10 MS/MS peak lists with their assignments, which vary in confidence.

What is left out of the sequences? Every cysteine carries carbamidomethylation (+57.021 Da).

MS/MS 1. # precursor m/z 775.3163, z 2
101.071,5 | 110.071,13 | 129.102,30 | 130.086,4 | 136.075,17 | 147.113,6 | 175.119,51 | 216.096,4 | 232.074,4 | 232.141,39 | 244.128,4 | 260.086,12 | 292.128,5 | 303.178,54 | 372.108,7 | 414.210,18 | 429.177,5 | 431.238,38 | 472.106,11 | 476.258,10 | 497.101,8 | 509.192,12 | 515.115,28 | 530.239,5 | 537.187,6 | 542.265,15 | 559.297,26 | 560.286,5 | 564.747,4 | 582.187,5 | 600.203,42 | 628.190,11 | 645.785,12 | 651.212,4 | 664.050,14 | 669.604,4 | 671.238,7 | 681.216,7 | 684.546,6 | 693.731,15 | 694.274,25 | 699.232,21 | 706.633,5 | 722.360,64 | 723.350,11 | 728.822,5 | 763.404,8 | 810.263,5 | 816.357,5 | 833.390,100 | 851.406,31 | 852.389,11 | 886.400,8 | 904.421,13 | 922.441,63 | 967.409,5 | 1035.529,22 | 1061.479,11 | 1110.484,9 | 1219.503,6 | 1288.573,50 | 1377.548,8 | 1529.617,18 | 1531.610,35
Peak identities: no assignments
Candidates: no confident match

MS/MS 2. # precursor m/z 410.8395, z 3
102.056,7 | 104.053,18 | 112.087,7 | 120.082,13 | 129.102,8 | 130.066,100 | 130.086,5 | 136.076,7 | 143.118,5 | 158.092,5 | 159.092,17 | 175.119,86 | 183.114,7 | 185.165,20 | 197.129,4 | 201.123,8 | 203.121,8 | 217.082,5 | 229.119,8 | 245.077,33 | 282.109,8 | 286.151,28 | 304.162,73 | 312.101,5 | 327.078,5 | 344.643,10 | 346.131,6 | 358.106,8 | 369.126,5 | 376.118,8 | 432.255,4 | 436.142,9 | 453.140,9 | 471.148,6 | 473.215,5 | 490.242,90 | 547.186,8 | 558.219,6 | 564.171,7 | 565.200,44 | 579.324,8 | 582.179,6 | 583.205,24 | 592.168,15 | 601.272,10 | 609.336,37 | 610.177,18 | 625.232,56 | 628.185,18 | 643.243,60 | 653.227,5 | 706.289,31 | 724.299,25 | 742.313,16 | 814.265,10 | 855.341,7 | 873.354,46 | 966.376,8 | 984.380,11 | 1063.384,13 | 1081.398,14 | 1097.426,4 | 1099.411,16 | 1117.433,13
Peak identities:
y(1)	175.119
y(2)	304.162
y(3)	490.242
y(4)	643.243
y(5)	742.313
y(6)	873.354
b(2)	229.119
y(1)-NH3	158.092
y(2)-H2O	286.151
y(3)-NH3	473.215
y(4)-H2O	625.232
y(5)-H2O	724.299
y(6)-H2O	855.341
y(7)-H2O	984.380
y(8)-H2O	1099.411
a(2)	201.123
DE-CO internal	217.082
DE internal	245.077
DEM-H2O internal	358.106
DEM internal	376.118
immonium E	102.056
immonium M	104.053
immonium R-NH3	112.087
immonium W	159.092
Candidates: {"LDEMVEWER with an aluminium ion in place of three protons (+23.958 Da); the site is not settled": 0.90}

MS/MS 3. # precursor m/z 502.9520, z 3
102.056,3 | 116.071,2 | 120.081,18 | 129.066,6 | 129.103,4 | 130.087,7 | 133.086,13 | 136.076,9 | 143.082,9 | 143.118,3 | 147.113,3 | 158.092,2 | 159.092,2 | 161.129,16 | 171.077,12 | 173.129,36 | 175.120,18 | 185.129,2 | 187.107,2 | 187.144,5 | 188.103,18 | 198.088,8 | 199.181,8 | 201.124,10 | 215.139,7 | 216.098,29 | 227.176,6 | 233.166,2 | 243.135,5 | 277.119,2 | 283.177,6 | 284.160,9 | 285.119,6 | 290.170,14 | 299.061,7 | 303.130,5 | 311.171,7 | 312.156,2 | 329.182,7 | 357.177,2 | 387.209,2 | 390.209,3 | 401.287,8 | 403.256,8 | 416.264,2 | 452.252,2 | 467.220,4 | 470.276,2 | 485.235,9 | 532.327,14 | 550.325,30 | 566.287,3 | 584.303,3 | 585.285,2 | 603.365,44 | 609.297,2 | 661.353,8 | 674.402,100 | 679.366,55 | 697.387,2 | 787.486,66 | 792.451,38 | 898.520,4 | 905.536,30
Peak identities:
y(1)	147.113
y(2)	290.170
y(3)	403.256
y(4)	550.325
y(5)	679.366
y(6)	792.451
y(7)	905.536
b(2)	201.124
y(1)-H2O	129.103
y(1)-NH3	130.087
y(5)-H2O	661.353
b(3)-H2O	284.160
b(5)-H2O	485.235
b(6)-H2O	584.303
b(6)-NH3	585.285
b(7)-H2O	697.387
a(2)	173.129
TNS-H2O internal	285.119
TNS internal	303.130
LTN-H2O internal	311.171
LTN internal	329.182
immonium E	102.056
immonium F	120.081
Candidates: {"SLTNSVLIEFLE(+14.02)K": 0.85}

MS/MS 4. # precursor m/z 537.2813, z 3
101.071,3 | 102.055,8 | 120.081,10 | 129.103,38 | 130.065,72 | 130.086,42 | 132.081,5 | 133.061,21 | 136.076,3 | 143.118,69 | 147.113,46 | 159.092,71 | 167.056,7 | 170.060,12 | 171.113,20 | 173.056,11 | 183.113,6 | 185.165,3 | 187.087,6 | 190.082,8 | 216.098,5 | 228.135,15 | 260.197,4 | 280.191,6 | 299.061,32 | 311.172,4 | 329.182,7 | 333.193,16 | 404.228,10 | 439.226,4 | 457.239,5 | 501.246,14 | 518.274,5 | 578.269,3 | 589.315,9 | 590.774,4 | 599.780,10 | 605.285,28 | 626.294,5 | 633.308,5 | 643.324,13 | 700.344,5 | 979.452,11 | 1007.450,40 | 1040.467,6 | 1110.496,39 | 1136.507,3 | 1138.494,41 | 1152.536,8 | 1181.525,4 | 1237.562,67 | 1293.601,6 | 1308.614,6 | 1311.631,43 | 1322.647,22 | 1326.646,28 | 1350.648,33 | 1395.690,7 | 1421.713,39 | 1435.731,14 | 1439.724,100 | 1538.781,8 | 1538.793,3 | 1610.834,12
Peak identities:
y(1)	147.113
y(2)	260.197
y(11)	1326.646
y(12)	1439.724
y(13)	1538.793
b(2)	171.113
b(9)	1007.450
b(10)	1138.494
b(11)	1237.562
b(12)	1350.648
y(1)-H2O	129.103
y(1)-NH3	130.086
y(12)-H2O	1421.713
a(2)	143.118
a(9)	979.452
a(10)	1110.496
a(12)	1322.647
NT internal	216.098
LN internal	228.135
LNT-H2O internal	311.172
LNT internal	329.182
Candidates: {"AVLNTLENNMVLLK, carrying a calcium ion in place of two protons (+37.947 Da) at an undetermined site": 0.90}

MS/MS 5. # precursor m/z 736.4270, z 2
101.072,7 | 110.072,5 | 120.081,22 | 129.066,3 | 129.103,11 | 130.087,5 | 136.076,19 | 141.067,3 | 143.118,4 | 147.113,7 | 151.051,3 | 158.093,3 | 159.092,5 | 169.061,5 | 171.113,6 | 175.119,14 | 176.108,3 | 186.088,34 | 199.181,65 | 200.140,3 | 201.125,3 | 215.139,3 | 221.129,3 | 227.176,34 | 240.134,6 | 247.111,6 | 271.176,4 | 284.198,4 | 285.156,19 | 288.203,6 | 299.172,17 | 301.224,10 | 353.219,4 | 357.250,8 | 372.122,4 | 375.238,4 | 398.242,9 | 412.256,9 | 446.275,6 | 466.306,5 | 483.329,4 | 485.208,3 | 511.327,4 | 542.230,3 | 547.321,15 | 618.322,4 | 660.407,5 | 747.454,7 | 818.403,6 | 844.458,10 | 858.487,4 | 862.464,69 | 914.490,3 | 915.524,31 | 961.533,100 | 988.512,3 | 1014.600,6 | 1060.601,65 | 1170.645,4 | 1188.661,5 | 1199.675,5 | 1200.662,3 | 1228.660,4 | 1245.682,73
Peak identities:
y(1)	175.119
y(2)	288.203
y(3)	375.238
y(4)	446.275
y(5)	547.321
y(6)	660.407
y(8)	862.464
y(9)	961.533
y(10)	1060.601
y(11)	1188.661
y(12)	1245.682
b(2)	227.176
b(3)	284.198
b(4)	412.256
b(5)	511.327
y(1)-NH3	158.093
y(2)-NH3	271.176
y(8)-H2O	844.458
y(11)-H2O	1170.645
y(12)-NH3	1228.660
a(2)	199.181
a(5)	483.329
IG-CO internal	143.118
IG internal	171.113
GQ internal	186.088
SL internal	201.125
LT internal	215.139
GQV internal	285.156
IGQ internal	299.172
IGQV internal	398.242
immonium Q	101.072
Candidates: {"LIGQVVS(+27.99)SLTASLR": 0.50, "LIGQVVSS(+27.99)LTASLR": 0.40}

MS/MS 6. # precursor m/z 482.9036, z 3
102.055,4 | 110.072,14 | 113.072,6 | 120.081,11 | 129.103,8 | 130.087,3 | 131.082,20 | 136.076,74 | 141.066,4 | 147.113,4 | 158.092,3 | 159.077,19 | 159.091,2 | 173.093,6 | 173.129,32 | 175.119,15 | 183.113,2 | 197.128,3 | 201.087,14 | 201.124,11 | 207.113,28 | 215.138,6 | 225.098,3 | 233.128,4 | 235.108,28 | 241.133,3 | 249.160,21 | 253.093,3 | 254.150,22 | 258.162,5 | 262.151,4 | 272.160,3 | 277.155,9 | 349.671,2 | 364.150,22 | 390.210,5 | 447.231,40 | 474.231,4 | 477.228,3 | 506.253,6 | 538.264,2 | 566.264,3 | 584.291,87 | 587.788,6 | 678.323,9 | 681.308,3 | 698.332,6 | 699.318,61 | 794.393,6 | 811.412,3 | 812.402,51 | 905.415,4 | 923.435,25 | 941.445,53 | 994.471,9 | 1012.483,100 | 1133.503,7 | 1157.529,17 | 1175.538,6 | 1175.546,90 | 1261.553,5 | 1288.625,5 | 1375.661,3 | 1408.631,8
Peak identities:
y(1)	175.119
y(3)	390.210
y(4)	447.231
y(5)	584.291
y(6)	699.318
y(7)	812.402
y(8)	941.445
y(9)	1012.483
y(10)	1175.546
y(11)	1288.625
y(12)	1375.661
b(2)	159.077
b(3)	272.160
y(1)-NH3	158.092
y(6)-H2O	681.308
y(7)-H2O	794.393
y(8)-H2O	923.435
y(9)-H2O	994.471
y(10)-H2O	1157.529
b(2)-H2O	141.066
b(3)-H2O	254.150
a(2)	131.082
precursor-NH3^3+	477.228
AE-CO internal	173.093
SI-CO internal	173.129
SI-H2O internal	183.113
AE internal	201.087
SI internal	201.124
YA-CO internal	207.113
N(+0.98)H-CO internal	225.098
YA internal	235.108
IY-CO internal	249.160
N(+0.98)H internal	253.093
IY internal	277.155
YAE internal	364.150
immonium E	102.055
immonium H	110.072
immonium Y	136.076
Candidates: {"ASIYAEIN(+0.98)HGTNR": 0.90}

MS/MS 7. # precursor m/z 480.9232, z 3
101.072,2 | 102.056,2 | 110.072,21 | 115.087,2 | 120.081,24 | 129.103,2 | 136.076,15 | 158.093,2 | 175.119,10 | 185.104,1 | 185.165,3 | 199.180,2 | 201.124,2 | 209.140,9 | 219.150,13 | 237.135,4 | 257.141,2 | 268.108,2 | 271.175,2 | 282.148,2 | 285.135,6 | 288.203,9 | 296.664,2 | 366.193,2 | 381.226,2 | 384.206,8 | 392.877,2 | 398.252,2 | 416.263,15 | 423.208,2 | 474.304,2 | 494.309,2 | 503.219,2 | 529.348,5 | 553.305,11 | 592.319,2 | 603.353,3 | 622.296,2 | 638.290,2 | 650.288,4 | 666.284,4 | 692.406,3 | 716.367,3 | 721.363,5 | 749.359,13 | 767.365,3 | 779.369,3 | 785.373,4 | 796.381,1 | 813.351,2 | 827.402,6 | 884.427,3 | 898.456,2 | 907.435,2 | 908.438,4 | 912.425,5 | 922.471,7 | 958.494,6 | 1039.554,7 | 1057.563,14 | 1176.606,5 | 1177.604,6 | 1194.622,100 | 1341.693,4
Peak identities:
y(1)	175.119
y(2)	288.203
y(3)	416.263
y(4)	529.348
y(5)	692.406
y(6)^2+	423.208
y(7)	958.494
y(8)	1057.563
y(9)	1194.622
y(10)	1341.693
b(3)	384.206
b(6)	749.359
b(7)	912.425
y(1)-NH3	158.093
y(2)-NH3	271.175
y(3)-H2O	398.252
y(6)-H2O	827.402
y(8)-H2O	1039.554
y(9)-H2O	1176.606
y(9)-NH3	1177.604
b(3)-H2O	366.193
a(2)	219.150
a(6)	721.363
a(7)	884.427
HV-CO internal	209.140
HV internal	237.135
FH-CO internal	257.141
FH internal	285.135
HVLE(+23.96) internal	503.219
immonium Q	101.072
immonium H	110.072
immonium F	120.081
immonium Y	136.076
Candidates: {"VFHVLEYLQLR with an aluminium ion in place of three protons (+23.958 Da); the site is not settled": 0.90}

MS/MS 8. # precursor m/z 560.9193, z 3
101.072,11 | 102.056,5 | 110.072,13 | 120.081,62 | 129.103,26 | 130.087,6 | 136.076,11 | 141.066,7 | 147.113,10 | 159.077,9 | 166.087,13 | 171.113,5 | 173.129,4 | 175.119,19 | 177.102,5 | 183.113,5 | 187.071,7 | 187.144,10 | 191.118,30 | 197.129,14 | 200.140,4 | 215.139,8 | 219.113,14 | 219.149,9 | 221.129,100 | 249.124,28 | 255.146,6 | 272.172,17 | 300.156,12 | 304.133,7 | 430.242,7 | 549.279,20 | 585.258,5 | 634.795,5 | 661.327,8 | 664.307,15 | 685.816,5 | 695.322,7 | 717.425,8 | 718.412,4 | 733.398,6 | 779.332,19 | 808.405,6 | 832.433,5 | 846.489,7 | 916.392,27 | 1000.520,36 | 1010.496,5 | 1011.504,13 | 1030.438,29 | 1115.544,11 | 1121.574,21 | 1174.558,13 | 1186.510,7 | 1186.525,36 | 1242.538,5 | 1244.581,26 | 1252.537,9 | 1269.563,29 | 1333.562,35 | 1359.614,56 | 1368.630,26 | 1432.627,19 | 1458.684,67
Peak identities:
y(1)	175.119
y(2)	272.172
y(4)	549.279
y(5)	664.307
y(6)	779.332
y(7)	916.392
y(8)	1030.438
y(10)	1186.525
y(11)	1333.562
y(12)	1432.627
b(2)	249.124
y(2)-NH3	255.146
y(10)-NH3^2+	585.258
y(11)-CH4SO	1269.563
y(12)-CH4SO	1368.630
a(2)	221.129
VM(+15.99)G internal	304.133
immonium H	110.072
immonium F	120.081
immonium Y	136.076
Candidates: {"TFVM(+15.99)GVNHN(+0.98)DYNPR": 0.99}

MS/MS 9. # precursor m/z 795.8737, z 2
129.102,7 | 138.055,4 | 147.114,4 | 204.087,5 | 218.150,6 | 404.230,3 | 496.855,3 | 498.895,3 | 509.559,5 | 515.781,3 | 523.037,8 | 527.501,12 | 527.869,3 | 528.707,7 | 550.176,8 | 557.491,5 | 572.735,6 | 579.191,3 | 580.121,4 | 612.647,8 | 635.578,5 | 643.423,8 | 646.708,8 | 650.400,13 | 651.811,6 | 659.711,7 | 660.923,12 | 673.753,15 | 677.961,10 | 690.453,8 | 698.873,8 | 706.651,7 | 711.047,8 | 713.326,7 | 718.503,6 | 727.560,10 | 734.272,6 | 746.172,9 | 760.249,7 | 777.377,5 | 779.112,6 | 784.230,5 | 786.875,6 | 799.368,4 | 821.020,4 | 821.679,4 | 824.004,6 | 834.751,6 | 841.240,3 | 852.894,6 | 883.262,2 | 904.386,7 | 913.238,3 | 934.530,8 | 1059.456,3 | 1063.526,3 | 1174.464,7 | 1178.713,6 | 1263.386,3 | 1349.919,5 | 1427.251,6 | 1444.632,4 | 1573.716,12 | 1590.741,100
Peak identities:
y(1)	147.114
y(2)	218.150
y(3)	404.230
b(9)	1059.456
b(12)	1444.632
y(1)-H2O	129.102
precursor-H2O^2+	786.875
precursor	1590.741
Candidates: {"KGEEQ(+0.98)NEKDQWAK": 0.20, "KGEEQN(+0.98)EKDQWAK": 0.15}

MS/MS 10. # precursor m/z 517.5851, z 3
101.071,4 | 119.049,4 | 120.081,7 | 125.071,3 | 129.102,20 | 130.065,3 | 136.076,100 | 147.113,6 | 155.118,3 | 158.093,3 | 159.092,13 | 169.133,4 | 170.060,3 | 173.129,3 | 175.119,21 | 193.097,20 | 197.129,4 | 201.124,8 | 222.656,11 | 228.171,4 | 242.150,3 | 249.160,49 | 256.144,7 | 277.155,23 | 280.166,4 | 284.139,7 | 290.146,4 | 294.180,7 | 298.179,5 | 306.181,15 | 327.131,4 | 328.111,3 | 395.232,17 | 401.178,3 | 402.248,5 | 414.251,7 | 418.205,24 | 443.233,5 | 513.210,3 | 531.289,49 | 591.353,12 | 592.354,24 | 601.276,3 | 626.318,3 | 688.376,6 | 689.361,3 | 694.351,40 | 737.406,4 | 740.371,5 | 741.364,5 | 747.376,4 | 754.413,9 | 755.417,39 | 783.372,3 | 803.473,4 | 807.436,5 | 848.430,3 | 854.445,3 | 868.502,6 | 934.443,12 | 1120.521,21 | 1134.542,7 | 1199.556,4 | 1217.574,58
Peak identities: no assignments
Candidates: unidentified

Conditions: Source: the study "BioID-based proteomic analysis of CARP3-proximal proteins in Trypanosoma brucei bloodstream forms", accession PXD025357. Organism: Trypanosoma brucei. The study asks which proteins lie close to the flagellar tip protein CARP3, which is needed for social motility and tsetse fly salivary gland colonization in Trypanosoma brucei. BioID streptavidin enrichment; short SDS-PAGE single band, reduction, alkylation, in-gel trypsin digest; nanoLC C18 108 min gradient on Q Exactive, positive mode, top-12 data-dependent HCD. Digestion protease: trypsin. The instrument in this experiment was Q Exactive. The peak lists were processed by MaxQuant, which moves fragments of known charge to their 1+ m/z.